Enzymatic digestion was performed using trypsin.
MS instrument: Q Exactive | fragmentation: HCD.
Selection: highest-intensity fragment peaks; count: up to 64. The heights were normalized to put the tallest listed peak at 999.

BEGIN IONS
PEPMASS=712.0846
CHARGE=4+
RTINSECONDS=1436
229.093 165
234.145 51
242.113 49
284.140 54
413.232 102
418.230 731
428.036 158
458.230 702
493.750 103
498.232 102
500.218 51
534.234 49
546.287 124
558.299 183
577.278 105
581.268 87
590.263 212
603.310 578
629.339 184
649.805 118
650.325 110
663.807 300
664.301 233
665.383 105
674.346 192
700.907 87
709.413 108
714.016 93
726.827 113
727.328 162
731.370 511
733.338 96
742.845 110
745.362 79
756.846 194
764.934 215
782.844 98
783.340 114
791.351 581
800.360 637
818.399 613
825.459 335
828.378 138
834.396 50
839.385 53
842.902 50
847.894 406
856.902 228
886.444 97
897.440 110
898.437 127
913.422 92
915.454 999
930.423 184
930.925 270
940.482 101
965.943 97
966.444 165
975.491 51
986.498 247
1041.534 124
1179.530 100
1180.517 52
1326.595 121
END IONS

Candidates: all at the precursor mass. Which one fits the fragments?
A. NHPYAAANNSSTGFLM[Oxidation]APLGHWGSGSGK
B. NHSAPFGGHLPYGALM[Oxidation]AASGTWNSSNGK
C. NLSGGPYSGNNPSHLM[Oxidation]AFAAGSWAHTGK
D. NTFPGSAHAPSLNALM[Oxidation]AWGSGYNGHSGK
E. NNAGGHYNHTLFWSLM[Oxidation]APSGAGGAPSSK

Chosen: E (NNAGGHYNHTLFWSLM[Oxidation]APSGAGGAPSSK). The counts of b and y ions that match are 2 for A, 3 for B, 2 for C, 1 for D and 21 for E.

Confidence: high
Peak assignments: 229.093 [b(2)] | 234.145 [y(2)] | 242.113 [internal PSG] | 418.230 [y(4)] | 458.230 [y(11)^2] | 493.750 [y(12)^2] | 546.287 [y(6)] | 581.268 [b(11)-H2O^2] | 590.263 [b(11)^2] | 603.310 [y(7)] | 663.807 [b(12)^2] | 674.346 [y(8)] | 731.370 [y(9)] | 756.846 [b(13)^2] | 791.351 [b(14)-H2O^2] | 800.360 [b(14)^2] | 818.399 [y(10)] | 847.894 [b(15)-H2O^2] | 856.902 [b(15)^2] | 897.440 [y(11)-H2O] | 898.437 [y(11)-NH3] | 915.454 [y(11)] | 930.423 [b(16)^2] | 930.925 [b(16)^2 iso1] | 965.943 [b(17)^2] | 966.444 [b(17)^2 iso1] | 986.498 [y(12)] | 1179.530 [b(11)] | 1326.595 [b(12)]